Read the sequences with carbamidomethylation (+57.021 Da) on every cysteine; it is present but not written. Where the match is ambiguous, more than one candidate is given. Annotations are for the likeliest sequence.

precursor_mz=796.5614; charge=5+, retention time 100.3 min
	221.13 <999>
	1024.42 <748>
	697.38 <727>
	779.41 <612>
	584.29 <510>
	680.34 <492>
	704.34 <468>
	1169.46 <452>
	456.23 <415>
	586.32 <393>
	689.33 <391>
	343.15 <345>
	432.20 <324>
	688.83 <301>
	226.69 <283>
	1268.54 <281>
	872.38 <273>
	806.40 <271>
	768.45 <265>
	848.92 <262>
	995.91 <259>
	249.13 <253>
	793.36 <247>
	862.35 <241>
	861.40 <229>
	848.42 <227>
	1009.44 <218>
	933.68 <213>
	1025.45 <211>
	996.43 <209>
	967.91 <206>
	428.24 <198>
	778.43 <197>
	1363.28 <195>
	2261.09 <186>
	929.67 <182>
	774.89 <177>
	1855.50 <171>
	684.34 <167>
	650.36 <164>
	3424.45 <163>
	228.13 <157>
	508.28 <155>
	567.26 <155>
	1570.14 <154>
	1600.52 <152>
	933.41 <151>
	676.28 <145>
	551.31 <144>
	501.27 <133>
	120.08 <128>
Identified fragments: 432.20 = y3 | 676.28 = y5 | 862.35 = y6 | 1009.44 = y7 | 1169.46 = y8 | 1268.54 = y9 | 995.91 = y16 2+ | 1024.42 = y17 2+ | 249.13 = b2 | 456.23 = b12 3+ | 848.42 = b15 2+ | 774.89 = b14-H2O 2+ | 221.13 = a2 | 120.08 = F immonium | 848.92 = b15 2+ iso1
Match: TFGTMHELVNHVTVEHVGGPEQSSHVCFWEDCPR, probability 90%
Calculated monoisotopic mass: 3977.7672 Da | Precursor error: +0.9 ppm | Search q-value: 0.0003 | Precursor neutral mass: 3977.771 Da | Order taken from the database: T1-F2, G3-V12, T13-E15, H16-V17, G19-H25, E30-D31, C32-R34

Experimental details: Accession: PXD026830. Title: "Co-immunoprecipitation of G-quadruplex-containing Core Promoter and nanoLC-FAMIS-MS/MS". The sample under study is from Homo sapiens. Conditions of this sample: strain: HEK293T; material: nuclear extract; extract: pull-down with biotinylated G4-containing core promoter DNA; treatment: vehicle (DMSO). Digestion was done with trypsin. The measurements used Orbitrap Exploris 480 as the mass spectrometer and HCD for fragmentation.